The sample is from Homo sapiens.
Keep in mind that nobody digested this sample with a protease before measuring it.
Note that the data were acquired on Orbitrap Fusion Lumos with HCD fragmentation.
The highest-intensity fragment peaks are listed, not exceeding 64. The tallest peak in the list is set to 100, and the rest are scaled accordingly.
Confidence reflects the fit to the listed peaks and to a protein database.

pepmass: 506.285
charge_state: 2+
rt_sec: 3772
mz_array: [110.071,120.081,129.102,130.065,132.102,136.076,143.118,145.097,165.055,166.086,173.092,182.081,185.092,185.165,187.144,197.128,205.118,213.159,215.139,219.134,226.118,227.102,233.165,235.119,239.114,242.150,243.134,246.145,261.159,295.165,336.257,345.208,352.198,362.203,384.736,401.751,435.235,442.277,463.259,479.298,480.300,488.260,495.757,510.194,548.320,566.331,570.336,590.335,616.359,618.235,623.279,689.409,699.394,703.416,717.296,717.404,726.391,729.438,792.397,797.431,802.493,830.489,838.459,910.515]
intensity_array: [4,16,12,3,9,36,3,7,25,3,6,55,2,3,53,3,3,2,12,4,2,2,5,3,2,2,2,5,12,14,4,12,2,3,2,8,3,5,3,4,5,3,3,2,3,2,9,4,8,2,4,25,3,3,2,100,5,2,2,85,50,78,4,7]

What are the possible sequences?
TLARAGFLY (confidence 99%)

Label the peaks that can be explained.
imm F 120.081
imm Y 136.076
y1 182.081
a2 187.144
b2-H2O 197.128
b2 215.139
FL-CO internal 233.165
FL internal 261.159
y2 295.165
b4 442.277
b6 570.336
a7 689.409
b7-H2O 699.394
b7 717.404
y6 726.391
y7 797.431
a8 802.493
b8 830.489
y8 910.515

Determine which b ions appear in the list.
b2, b4, b6, b7 and b8.

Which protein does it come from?
E3 ubiquitin-protein ligase XIAP (XIAP, P98170), residues 46 to 54.

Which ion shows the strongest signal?
m/z 717.404 is due to b7, that is, the first 7 residues (TLARAGF), charge 1+.